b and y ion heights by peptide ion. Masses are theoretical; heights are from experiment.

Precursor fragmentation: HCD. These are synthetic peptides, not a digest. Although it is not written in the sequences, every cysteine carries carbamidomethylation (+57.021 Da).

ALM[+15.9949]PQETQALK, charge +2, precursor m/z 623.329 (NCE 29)
147.1128 ... 3 y1
185.1284 ... 13 b2
260.1969 ... 2 y2
331.2340 ... 2 y3
332.1638 ... 13 b3
409.2243 ... 1 y7²⁺
457.7507 ... 9 y8²⁺
459.2926 ... 2 y4
531.2684 ... 20 y9²⁺
557.2752 ... 1 b5
560.3402 ... 4 y5
587.8105 ... 1 y10²⁺
686.3178 ... 1 b6
689.3828 ... 5 y6
817.4414 ... 4 y7
914.4942 ... 100 y8
986.4612 ... 1 b9
1061.5295 ... 6 y9

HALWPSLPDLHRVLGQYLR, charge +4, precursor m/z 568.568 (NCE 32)
175.1190 ... 4 y1
209.1033 ... 6 b2
254.6370 ... 1 b4²⁺
288.2030 ... 1 y2
290.1661 ... 1 y4²⁺
303.1634 ... 2 b5²⁺
322.1874 ... 7 b3
346.6794 ... 3 b6²⁺
381.2245 ... 1 y9³⁺
418.9192 ... 2 y10³⁺
451.2664 ... 1 y3
489.6124 ... 32 y12³⁺
502.8036 ... 2 y8²⁺
508.2667 ... 20 b4
509.2613 ... 7 b9²⁺
527.3071 ... 1 y13³⁺
571.3331 ... 7 y9²⁺
579.3250 ... 1 y4
588.6687 ... 1 y15³⁺
627.8751 ... 24 y10²⁺
636.3464 ... 3 y5
685.3886 ... 15 y11²⁺
692.3515 ... 11 b6
733.9150 ... 100 y12²⁺
749.4304 ... 2 y6
761.9175 ... 1 b13²⁺
790.4570 ... 5 y13²⁺
805.4355 ... 4 b7
833.9730 ... 5 y14²⁺
848.4988 ... 1 y7
882.4994 ... 4 y15²⁺

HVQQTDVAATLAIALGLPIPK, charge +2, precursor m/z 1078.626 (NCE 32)
147.1128 ... 6 y1
237.1346 ... 56 b2
244.1656 ... 100 y2
365.1932 ... 17 b3
454.3024 ... 63 y4
493.2518 ... 16 b4
526.2620 ... 12 b10²⁺
567.3865 ... 8 y5
582.8040 ... 8 b11²⁺
594.2994 ... 8 b5
618.3226 ... 49 b12²⁺
624.4079 ... 22 y6
674.8646 ... 28 b13²⁺
709.3264 ... 26 b6
710.3832 ... 31 b14²⁺
737.4920 ... 14 y7
766.9252 ... 7 b15²⁺
795.4359 ... 8 b16²⁺
808.3948 ... 24 b7
808.5291 ... 12 y8
879.4319 ... 16 b8
921.6132 ... 9 y9
950.4690 ... 21 b9
992.6503 ... 7 y10
1051.5167 ... 9 b10
1105.7344 ... 8 y11
1164.6007 ... 13 b11
1206.7820 ... 17 y12
1235.6378 ... 17 b12
1277.8191 ... 16 y13
1419.7590 ... 13 b14
1447.9247 ... 10 y15
1562.9517 ... 11 y16
1589.8646 ... 9 b16
1663.9993 ... 19 y17
1702.9486 ... 15 b17
1920.1165 ... 15 y19

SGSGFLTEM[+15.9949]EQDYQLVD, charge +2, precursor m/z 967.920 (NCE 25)
233.1132 ... 53 y2
346.1973 ... 25 y3
436.1827 ... 34 b5
474.2558 ... 13 y4
549.2667 ... 68 b6
650.3144 ... 34 b7
779.3570 ... 26 b8
926.3924 ... 23 b9
1055.4351 ... 24 b10
1183.4935 ... 33 b11
1298.5205 ... 100 b12
1461.5839 ... 39 b13
1589.6425 ... 53 b14
1702.7264 ... 18 b15

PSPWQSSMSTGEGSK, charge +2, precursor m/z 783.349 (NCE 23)
147.1128 ... 1 y1
185.0921 ... 4 b2
234.1448 ... 1 y2
282.1448 ... 1 b3
291.1663 ... 2 y3
468.2242 ... 2 b4
477.2303 ... 2 y5
578.2780 ... 2 y6
596.2827 ... 4 b5
642.7799 ... 2 y12²⁺
665.3101 ... 4 y7
683.3148 ... 2 b6
691.3063 ... 100 y13²⁺
734.8223 ... 14 y14²⁺
770.3468 ... 1 b7
796.3505 ... 2 y8
883.3826 ... 5 y9
901.3873 ... 1 b8
970.4146 ... 13 y10
1089.4669 ... 1 b10
1098.4731 ... 9 y11
1275.5310 ... 1 b12
1284.5525 ... 4 y12
1381.6052 ... 7 y13
1468.6373 ... 1 y14

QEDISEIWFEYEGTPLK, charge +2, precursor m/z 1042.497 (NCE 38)
147.1128 ... 22 y1
258.1085 ... 21 b2
260.1969 ... 15 y2
357.2496 ... 100 y3
373.1354 ... 41 b3
458.2973 ... 13 y4
486.2195 ... 9 b4
515.3188 ... 24 y5
573.2515 ... 3 b5
635.3112 ... 1 y10²⁺
644.3614 ... 15 y6
702.2941 ... 4 b6
807.4247 ... 18 y7
815.3781 ... 1 b7
936.4673 ... 12 y8
1083.5356 ... 17 y9
1269.6150 ... 18 y10
1382.6991 ... 3 y11
1598.7737 ... 3 y13

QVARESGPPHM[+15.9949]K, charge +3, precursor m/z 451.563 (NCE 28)
147.1128 ... 30 y1
228.1343 ... 7 b2
294.1482 ... 35 y2
313.1600 ... 36 y5²⁺
341.6707 ... 6 y6²⁺
385.1867 ... 7 y7²⁺
431.2071 ... 16 y3
528.2599 ... 100 y4
530.2701 ... 7 b10²⁺
563.2771 ... 80 y10²⁺
603.7878 ... 40 b11²⁺
612.8113 ... 39 y11²⁺
625.3126 ... 23 y5
682.3341 ... 7 y6
728.3686 ... 11 b7